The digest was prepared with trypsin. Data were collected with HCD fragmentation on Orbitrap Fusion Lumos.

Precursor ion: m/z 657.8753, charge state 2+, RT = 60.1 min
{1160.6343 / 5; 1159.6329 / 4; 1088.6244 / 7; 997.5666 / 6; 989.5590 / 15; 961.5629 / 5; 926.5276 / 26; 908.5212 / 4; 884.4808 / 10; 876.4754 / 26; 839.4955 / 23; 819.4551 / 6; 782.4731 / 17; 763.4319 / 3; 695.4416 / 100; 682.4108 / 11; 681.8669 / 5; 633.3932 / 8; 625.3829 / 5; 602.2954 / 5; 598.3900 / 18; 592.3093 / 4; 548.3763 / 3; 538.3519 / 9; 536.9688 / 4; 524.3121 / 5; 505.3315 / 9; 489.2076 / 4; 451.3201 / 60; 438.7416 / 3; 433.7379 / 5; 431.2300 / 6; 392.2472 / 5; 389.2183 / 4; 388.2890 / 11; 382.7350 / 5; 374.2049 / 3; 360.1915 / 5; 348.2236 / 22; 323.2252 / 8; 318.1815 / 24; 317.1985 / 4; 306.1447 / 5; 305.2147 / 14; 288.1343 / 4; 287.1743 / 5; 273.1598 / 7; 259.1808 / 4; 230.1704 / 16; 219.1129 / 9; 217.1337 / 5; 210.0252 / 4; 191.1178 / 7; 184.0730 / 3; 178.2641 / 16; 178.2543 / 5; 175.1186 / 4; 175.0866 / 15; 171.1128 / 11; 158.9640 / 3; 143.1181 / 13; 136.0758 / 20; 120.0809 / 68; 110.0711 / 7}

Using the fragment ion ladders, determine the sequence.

The precursor has m/z 657.8753 and charge 2+, which gives a neutral mass of 1313.736 Da.

y series, read from the C-terminus, starting from water plus a proton (19.018):
y1 451.3201: +432.3023 = K(+304.21)
y2 598.3900: +147.0699 = F
y3 695.4416: +97.0516 = P
y4 782.4731: +87.0315 = S
y5 839.4955: +57.0224 = G
y6 926.5276: +87.0321 = S
y7 997.5666: +71.0390 = A
Interval from the last y ion to the full peptide (MH+): 317.18 = an unresolved gap

b-ion series, N-terminus onward, starting at 1.007 (a proton):
b2 171.1128: +170.1055 = possibly A + V, or G + L/I (order not shown)
b3 318.1815: +147.0687 = F
b4 389.2183: +71.0368 = A

These steps get as far as [170.1055]FASGSPFK[+304.2071], leaving the gaps open.

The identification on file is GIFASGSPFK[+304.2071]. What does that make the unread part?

GI accounts for the 170.1055 gap (calc. 170.106).
The peptide's calculated mass is 1313.730 Da.

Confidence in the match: 0.99
Fragment ions: 451.3201 is y1 | 598.3900 is y2 | 695.4416 is y3 | 782.4731 is y4 | 839.4955 is y5 | 926.5276 is y6 | 997.5666 is y7 | 171.1128 is b2 | 318.1815 is b3 | 389.2183 is b4 | 908.5212 is y6-H2O | 602.2954 is b7-H2O | 143.1181 is a2 | 191.1178 is internal FA-CO | 219.1129 is internal FA | 288.1343 is internal FAS-H2O | 306.1447 is internal FAS | 120.0809 is immonium F | 305.2147 is tag ion